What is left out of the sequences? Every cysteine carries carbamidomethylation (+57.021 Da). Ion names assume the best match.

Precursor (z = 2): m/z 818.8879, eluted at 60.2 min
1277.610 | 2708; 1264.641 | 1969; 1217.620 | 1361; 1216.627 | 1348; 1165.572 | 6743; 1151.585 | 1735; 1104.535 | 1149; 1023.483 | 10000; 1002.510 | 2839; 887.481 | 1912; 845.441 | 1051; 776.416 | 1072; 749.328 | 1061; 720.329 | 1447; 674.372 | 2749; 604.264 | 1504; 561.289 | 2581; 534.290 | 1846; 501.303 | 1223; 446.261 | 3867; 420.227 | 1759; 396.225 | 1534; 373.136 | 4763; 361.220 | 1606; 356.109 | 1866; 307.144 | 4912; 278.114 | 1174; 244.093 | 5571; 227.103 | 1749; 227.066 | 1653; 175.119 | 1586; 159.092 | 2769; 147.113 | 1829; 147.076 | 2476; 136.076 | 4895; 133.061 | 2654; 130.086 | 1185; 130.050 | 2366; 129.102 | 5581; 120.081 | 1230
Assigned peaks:
y10: 1165.572
y1-H2O: 129.102
b2: 244.093
Imm-Y: 136.076
b3: 373.136
y4: 446.261
y9: 1002.510
y6: 674.372
y5: 561.289
y11: 1264.641
y8: 887.481
b3-NH3: 356.109
y1: 147.113
b2-NH3: 227.066
y1-NH3: 130.086
Sequence: DQEVYDNVIDGLEK
Confidence: firm, 99%
Modifications: none
Elemental formula: C70H109N17O28
Monoisotopic mass: 1635.7628 Da
Matched intensity: 48%
Cleavages seen: 9 of 13
Taxon: Schistosoma mansoni
Order not shown by the fragments: D1-Q2, N7-V8, G11-E13

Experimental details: This sample is of Schistosoma mansoni origin. Recorded for this sample: material: esophageal fragment; time: adult, 45 days after mouse infection. Proteins were cut into peptides with trypsin.